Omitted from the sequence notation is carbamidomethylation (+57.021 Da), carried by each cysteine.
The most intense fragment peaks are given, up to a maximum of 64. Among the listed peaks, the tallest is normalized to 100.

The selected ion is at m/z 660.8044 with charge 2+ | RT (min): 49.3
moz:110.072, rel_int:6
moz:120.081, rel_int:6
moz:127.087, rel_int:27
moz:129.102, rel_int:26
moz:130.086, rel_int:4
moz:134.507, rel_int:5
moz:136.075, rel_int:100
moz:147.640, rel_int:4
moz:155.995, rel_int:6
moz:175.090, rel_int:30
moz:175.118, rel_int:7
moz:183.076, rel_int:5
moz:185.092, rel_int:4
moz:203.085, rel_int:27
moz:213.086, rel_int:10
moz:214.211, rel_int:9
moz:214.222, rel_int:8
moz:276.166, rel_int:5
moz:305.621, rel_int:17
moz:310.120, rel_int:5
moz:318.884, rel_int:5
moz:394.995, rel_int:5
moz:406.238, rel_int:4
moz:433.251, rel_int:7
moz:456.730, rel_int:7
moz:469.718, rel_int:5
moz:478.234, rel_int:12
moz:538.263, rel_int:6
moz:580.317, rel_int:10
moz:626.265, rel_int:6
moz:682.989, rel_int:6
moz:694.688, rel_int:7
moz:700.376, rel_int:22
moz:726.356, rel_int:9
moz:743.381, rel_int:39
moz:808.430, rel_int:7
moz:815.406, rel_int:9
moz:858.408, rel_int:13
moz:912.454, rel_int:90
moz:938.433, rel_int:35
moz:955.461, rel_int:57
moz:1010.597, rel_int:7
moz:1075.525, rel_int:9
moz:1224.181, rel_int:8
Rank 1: AMYPDYFSK(+43.01)R [90%]
Molecular formula: C60H85N15O17S
Share of listed intensity explained: 53%
Cleavages seen: 7 of 9
Protein's organism: Mus musculus
Measured neutral mass: 1319.594 Da
Stretches of unproven order: A1-M2, S8-K9
Annotation:
moz:110.072, rel_int:6, id:none
moz:120.081, rel_int:6, id:imm(F)
moz:127.087, rel_int:27, id:none
moz:129.102, rel_int:26, id:none
moz:130.086, rel_int:4, id:none
moz:134.507, rel_int:5, id:none
moz:136.075, rel_int:100, id:imm(Y)
moz:147.640, rel_int:4, id:none
moz:155.995, rel_int:6, id:none
moz:175.090, rel_int:30, id:a2
moz:175.118, rel_int:7, id:y1
moz:183.076, rel_int:5, id:none
moz:185.092, rel_int:4, id:int(PD-CO)
moz:203.085, rel_int:27, id:b2
moz:213.086, rel_int:10, id:int(PD)
moz:214.211, rel_int:9, id:none
moz:214.222, rel_int:8, id:none
moz:276.166, rel_int:5, id:none
moz:305.621, rel_int:17, id:none
moz:310.120, rel_int:5, id:none
moz:318.884, rel_int:5, id:none
moz:394.995, rel_int:5, id:none
moz:406.238, rel_int:4, id:none
moz:433.251, rel_int:7, id:y3
moz:456.730, rel_int:7, id:none
moz:469.718, rel_int:5, id:y7-NH3 2+
moz:478.234, rel_int:12, id:y7 2+
moz:538.263, rel_int:6, id:none
moz:580.317, rel_int:10, id:y4
moz:626.265, rel_int:6, id:none
moz:682.989, rel_int:6, id:none
moz:694.688, rel_int:7, id:none
moz:700.376, rel_int:22, id:none
moz:726.356, rel_int:9, id:y5-NH3
moz:743.381, rel_int:39, id:y5
moz:808.430, rel_int:7, id:none
moz:815.406, rel_int:9, id:none
moz:858.408, rel_int:13, id:y6
moz:912.454, rel_int:90, id:none
moz:938.433, rel_int:35, id:y7-NH3
moz:955.461, rel_int:57, id:y7
moz:1010.597, rel_int:7, id:none
moz:1075.525, rel_int:9, id:none
moz:1224.181, rel_int:8, id:none

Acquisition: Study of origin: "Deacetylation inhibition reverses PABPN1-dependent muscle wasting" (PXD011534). Organism(s): Mus musculus. The sample: genotype: PABPN1 knockdown (shRNA); extract: acetyl-lysine peptide enrichment. Enzymatic digestion was performed using trypsin. For these measurements the instrument was Q Exactive.